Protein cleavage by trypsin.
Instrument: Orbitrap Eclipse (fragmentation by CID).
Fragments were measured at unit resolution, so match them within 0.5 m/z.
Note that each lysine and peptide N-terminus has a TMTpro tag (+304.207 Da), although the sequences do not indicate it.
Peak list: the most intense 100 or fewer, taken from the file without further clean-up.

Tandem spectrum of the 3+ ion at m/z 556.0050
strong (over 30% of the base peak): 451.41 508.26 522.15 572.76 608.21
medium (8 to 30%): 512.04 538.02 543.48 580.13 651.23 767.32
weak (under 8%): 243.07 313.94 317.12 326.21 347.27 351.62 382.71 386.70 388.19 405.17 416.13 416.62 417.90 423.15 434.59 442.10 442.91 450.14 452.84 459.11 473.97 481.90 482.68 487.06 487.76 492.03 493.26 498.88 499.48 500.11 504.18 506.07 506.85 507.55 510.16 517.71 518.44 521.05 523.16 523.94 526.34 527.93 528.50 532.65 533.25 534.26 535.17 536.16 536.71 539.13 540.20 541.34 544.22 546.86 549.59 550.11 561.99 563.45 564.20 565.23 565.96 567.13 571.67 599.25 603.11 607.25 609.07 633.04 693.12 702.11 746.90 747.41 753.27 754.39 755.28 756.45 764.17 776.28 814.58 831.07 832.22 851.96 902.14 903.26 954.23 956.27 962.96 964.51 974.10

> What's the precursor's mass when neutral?
1664.993 Da, obtained as 3 × (m/z − 1.00728).

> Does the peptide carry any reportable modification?
No modifications to list.

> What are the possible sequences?
#1 VAQVEALEAK [0.99]

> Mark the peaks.
y2	522.15
y3	651.23
y3^2+	326.21
y4^2+	382.71
y6^2+	482.68
b5^2+	416.13
b7^2+	508.26
b8^2+	572.76
b9^2+	608.21
b6^2+ or y1	451.41
y2 isotope	523.16

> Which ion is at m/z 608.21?
mz=608.21; ion=b9^2+; description=the first 9 residues (VAQVEALEA), charge 2+

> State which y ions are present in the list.
y2, y3, y4 and y6.

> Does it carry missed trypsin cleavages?
No site was missed.